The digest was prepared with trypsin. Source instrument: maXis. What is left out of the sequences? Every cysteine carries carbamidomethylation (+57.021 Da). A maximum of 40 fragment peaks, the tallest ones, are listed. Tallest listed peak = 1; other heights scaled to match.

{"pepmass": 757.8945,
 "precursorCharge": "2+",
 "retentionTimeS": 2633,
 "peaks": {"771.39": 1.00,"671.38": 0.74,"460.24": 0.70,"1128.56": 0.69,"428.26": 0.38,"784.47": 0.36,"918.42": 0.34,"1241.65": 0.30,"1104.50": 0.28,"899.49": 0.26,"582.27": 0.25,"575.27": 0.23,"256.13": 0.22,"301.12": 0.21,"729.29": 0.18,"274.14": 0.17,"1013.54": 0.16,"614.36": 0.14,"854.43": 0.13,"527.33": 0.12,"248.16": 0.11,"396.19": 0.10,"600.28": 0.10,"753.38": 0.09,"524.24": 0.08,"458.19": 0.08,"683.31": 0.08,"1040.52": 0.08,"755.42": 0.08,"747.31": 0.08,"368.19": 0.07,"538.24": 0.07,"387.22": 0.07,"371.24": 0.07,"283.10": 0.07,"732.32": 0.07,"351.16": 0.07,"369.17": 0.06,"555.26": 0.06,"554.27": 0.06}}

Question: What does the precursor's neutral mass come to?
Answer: Using (m/z − 1.00728) × 2, the mass is 1513.774 Da.

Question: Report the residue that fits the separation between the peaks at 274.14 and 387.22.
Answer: Measured gap 113.08 versus residue mass 113.08: a match to leucine or isoleucine (L/I).

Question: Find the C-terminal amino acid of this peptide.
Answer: Arginine, symbol R.

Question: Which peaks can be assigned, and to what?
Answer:
  371.24 y3
  428.26 y4
  527.33 y5
  614.36 y6
  671.38 y7
  784.47 y8
  899.49 y9
  1013.54 y10
  1128.56 y11
  1241.65 y12
  274.14 b3
  387.22 b4
  256.13 b3-H2O
  458.19 internal LDND

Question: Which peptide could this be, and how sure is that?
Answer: {"SSVLDNDIGSVGPVR": "99%"}

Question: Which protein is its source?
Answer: Nuclear pore complex protein NUP1 (NUP1, Q9CAF4), residues 351 to 365 (shared; other genes: 2).

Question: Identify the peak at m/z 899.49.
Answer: The peak at m/z 899.49 comes from y9, that is, the last 9 residues (DIGSVGPVR), charge 1+.

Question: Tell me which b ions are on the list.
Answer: b3 and b4.